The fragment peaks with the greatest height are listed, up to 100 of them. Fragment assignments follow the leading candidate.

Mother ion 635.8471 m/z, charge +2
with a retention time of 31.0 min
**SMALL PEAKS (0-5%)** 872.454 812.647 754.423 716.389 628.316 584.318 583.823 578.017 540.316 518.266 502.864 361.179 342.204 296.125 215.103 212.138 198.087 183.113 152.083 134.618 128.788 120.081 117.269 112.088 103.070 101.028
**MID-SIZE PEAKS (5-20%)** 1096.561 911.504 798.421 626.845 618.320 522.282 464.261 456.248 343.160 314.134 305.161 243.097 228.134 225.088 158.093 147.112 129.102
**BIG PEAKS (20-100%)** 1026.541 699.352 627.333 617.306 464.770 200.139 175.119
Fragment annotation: 175.12: y1 +R, 361.18: y3 +GE, 716.39: y6 +AQR, 464.77: y8(2+) +LV, 522.28: y9(2+) +D, 228.13: b2 +NI, 343.16: b3 +D, 456.25: b4 +L, 754.42: b7 +VAQ, 1096.56: b10 +RGE, 158.09: y1-NH3, 628.32: y5-NH3, 699.35: y6-NH3, 798.42: y7-NH3, 911.50: y8-NH3, 1026.54: y9-NH3, 200.14: a2, 626.85: precursor-H2O(2+), 627.33: precursor-NH3(2+), 342.20: IDL internal, 112.09: Imm-R-NH3
Ranking:
1) NIDLVAQRGER (0.99)
Modifications: none; Calculated monoisotopic mass: 1269.6789 Da; Precursor mass error: +0.6 ppm; Bond coverage: 7 of 10; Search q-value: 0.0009; Protein: Vesicle-associated membrane protein 7 (VAMP7, P51809); Protein positions: 143-153; Taxon: Homo sapiens; Precursor neutral mass: 1269.680 Da

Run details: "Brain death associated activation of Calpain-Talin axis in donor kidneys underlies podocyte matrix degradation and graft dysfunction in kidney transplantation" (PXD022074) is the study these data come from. Species: Homo sapiens. Recorded for this sample: run type: fraction series; material: kidney cortex biopsy, pooled; fraction: gel slice 20. Cleavage enzyme: trypsin. Data were collected on Q Exactive HF.